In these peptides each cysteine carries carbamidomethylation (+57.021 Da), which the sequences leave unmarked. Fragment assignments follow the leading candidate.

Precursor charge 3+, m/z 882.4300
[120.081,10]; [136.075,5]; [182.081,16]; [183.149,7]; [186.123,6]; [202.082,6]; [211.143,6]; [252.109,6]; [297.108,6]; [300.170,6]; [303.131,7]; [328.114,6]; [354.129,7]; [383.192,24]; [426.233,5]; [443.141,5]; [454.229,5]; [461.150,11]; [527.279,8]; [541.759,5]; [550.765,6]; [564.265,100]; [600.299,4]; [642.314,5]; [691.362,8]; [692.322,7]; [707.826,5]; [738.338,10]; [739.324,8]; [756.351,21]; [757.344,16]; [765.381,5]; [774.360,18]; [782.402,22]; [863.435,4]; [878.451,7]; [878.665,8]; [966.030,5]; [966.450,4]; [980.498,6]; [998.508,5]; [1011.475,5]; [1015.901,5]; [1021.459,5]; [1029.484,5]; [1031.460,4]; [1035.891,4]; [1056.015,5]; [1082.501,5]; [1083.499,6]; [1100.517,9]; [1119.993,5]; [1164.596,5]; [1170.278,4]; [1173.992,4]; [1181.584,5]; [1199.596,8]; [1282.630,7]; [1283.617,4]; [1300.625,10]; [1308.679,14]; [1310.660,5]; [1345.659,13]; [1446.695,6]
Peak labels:
- 182.081: y1
- 297.108: y2
- 354.129: y3
- 564.265: y5
- 692.322: y6
- 1345.659: y12
- 1446.695: y13
- 202.082: b2
- 303.131: b3
- 774.360: b8
- 1029.484: b11
- 1100.517: b12
- 1199.596: b13
- 1300.625: b14
- 756.351: b8-H2O
- 1011.475: b11-H2O
- 1082.501: b12-H2O
- 1083.499: b12-NH3
- 1181.584: b13-H2O
- 1282.630: b14-H2O
- 1283.617: b14-NH3
- 183.149: int(PL-CO)
- 211.143: int(PL)
- 383.192: int(PLGD)
- 426.233: int(TPLN)
- 454.229: int(PLNE)
- 527.279: int(PSAAVT)
- 136.075: imm. Y
Leading candidate: SNTPTSSVPSAAVTPLNESLQPLGDY, probability 90%
Elemental formula: C114H181N29O43 | Theoretical neutral mass: 2644.2868 Da | Mass error: -7.0 ppm | Bond coverage: 12 of 25 | From protein: C-Jun-amino-terminal kinase-interacting protein 3 (MAPK8IP3, Q9UPT6) | Position in protein: 273-298 | Species: Homo sapiens | Residues whose order the peaks leave open: S1-N2, P4-V8, P9-A11, P15-L20, P22-L23

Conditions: Sample origin: Homo sapiens. Ion dissociation was performed by HCD.